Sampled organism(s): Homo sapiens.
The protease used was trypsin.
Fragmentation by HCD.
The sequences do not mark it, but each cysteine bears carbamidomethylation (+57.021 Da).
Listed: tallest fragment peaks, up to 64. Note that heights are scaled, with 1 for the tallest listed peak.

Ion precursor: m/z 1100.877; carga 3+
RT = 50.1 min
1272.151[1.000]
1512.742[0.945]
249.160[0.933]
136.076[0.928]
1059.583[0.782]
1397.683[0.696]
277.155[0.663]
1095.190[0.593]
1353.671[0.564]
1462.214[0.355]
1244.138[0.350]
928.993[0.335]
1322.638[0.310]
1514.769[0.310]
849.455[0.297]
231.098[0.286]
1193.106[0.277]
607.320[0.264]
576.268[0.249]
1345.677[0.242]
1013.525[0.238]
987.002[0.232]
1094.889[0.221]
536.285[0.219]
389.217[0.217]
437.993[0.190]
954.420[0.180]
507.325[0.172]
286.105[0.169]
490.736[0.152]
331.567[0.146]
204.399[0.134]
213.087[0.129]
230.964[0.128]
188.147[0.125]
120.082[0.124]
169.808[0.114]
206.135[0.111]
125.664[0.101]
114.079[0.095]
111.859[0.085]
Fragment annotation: {"y4": 389.217, "y5 +F": 536.285, "y6 +A": 607.320, "y8 +LE": 849.455, "y10 +PL": 1059.583, "y17^2+": 928.993, "y22^2+": 1193.106, "y24^2+ +GT": 1272.151, "y25^2+ +Y": 1353.671, "b2 +YL": 277.155, "b5-18": 576.268, "b9-18": 954.420, "a2": 249.160, "int TE-18": 213.087, "int TE": 231.098, "immonium F": 120.082, "immonium Y": 136.076}
Proposed peptide: YLTESYGTGQDIDDRIVEANPLLEAFGNAK isolated at M+1
Confidence in the match: 90%
Other contenders: none close
Modifications: none
Monoisotopic mass: 3298.5994 Da
Order not fixed by the main ion series: Y1-L2, T3-S5, G7-T8, G9-D13, D14-N20, P21-L22, L23-E24, G27-K30